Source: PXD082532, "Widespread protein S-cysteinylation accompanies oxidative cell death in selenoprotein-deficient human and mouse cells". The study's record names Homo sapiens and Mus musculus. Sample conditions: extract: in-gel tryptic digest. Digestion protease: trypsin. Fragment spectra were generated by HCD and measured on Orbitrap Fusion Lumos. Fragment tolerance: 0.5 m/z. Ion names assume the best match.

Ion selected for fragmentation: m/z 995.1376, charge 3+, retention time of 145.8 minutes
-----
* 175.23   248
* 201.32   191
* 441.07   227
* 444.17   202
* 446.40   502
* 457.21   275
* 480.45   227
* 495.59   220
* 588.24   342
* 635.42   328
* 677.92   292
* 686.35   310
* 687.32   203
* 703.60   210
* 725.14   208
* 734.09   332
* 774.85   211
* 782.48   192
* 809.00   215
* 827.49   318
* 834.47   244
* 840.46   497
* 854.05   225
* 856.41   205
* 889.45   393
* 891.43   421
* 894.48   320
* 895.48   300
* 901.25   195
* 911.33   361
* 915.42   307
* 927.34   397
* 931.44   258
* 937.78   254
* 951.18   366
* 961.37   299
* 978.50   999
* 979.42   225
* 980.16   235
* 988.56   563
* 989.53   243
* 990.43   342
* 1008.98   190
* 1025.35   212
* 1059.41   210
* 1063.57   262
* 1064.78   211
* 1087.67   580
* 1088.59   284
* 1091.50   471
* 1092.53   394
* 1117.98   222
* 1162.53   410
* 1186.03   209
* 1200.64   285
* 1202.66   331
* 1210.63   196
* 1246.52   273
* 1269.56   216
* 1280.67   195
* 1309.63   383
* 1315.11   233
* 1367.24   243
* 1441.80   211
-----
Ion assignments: none made
Best match: unidentified
Measured neutral mass: 2982.391 Da